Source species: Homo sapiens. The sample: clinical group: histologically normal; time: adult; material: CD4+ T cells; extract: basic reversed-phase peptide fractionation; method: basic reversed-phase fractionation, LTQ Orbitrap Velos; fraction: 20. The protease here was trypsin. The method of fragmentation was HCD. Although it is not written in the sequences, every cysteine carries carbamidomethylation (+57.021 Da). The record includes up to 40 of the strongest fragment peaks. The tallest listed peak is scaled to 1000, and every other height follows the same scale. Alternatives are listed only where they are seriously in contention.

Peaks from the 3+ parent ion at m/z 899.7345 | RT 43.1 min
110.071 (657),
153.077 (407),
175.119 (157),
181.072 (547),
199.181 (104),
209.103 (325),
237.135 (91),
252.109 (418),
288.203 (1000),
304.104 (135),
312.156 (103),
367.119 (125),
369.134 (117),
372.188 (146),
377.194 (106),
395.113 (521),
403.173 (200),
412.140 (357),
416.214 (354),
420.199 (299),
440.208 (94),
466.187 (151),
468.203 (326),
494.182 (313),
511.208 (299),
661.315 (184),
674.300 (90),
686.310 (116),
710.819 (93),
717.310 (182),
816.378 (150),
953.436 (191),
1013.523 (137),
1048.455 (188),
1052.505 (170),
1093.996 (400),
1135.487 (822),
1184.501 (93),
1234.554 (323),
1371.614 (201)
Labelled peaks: y1 = 175.12 | y2 = 288.20 | y5 = 661.32 | y9 = 1048.46 | y10 = 1135.49 | y11 = 1234.55 | y12 = 1371.61 | y12 2+ = 686.31 | y19 2+ = 1094.00 | b1 = 181.07 | b2 = 252.11 | b3 = 412.14 | b4 = 511.21 | a1 = 153.08 | internal VH = 237.14 | internal PVD = 312.16 | internal PVDFEE = 717.31 | Imm-H = 110.07
Top hit: [Carbamyl]-HACVPVDFEEVHVSSNADEEDIR (prob. 99%)
Molecular formula: C112H169N33O43S
Calculated monoisotopic mass: 2696.1773 Da
Precursor error: +1.6 ppm
Bonds covered: 11 of 22
Source protein: Isocitrate dehydrogenase [NAD] subunit gamma, mitochondrial (IDH3G, P51553)
Protein positions: 79-101
Protein's organism: Homo sapiens
Measured neutral mass: 2696.182 Da